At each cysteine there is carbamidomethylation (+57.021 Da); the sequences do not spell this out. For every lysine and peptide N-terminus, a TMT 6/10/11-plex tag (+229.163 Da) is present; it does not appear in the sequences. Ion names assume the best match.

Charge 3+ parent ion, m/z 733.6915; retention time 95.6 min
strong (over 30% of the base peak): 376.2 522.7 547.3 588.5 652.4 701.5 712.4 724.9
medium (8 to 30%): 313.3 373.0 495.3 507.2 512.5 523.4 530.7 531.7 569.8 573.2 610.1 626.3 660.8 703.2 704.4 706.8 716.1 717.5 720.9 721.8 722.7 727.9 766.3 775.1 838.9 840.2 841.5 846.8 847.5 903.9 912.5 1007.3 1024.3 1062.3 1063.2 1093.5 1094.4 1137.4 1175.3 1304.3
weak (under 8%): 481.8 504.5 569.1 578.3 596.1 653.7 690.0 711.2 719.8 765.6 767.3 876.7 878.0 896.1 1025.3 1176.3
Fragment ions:
376.2,y_1
523.4,y_2
652.4,y_3
766.3,y_4
1024.3,y_6
1137.4,y_7
569.1,y_7++
719.8,y_10++
573.2,b_3
704.4,b_4
1062.3,b_8
531.7,b_8++
1175.3,b_9
588.5,b_9++
717.5,b_11++
838.9,b_13++
912.5,b_14++
522.7,b_8-H2O++
727.9,parent-H2O+++
767.3,y_4 13C
1025.3,y_6 13C
1063.2,b_8 13C
1176.3,b_9 13C
Sequences that fit:
  DVEMGN[Deamidated]SVIEENEM[Oxidation]K [probable]
Formula: C85[13C]8H153N19[15N]2O35S2 | Precursor error: +1.7 ppm | Explained intensity: 37% | Bond coverage: 9 of 14 | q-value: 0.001

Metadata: Species in the dataset: Homo sapiens and Mus musculus. Conditions of this sample: material: hippocampus; tmt channels: Ubqln2 knockout and wild type littermates mixed; method: TMT10-plex SPS-MS3, Orbitrap Fusion; fraction: 4. Digestion enzyme: trypsin. The method of fragmentation was CID. MS2 resolution: low (0.5 m/z tolerance).